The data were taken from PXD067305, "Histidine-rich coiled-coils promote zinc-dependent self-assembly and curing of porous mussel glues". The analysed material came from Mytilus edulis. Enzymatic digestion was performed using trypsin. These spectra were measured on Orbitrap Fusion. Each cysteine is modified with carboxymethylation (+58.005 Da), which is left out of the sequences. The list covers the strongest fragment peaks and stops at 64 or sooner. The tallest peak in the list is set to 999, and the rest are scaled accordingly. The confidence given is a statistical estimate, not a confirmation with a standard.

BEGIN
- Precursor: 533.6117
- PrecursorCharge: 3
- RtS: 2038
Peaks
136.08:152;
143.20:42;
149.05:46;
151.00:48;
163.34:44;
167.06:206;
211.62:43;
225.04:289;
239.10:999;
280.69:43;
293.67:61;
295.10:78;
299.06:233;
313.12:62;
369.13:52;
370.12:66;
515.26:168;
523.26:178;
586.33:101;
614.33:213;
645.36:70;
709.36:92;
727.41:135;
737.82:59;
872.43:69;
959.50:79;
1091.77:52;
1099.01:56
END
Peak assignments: [(523.26, "y5"), (709.36, "y7"), (872.43, "y8"), (515.26, "b4"), (614.33, "b5"), (727.41, "b6"), (645.36, "y7-CH4SO"), (959.50, "b8-H2O"), (136.08, "Y immonium")]
Peptide call: TREQVLYSVSAM(+15.99)AK - 90%
PTMs: oxidation on M12
Formula: C68H115N19O23S
Monoisotopic mass: 1597.8134 Da
Precursor mass error: -0.1 ppm
Matched intensity: 31%
Species: Mytilus edulis
Observed mass: 1597.813 Da
Order not fixed by the main ion series: T1-Q4, S8-V9, S10-K14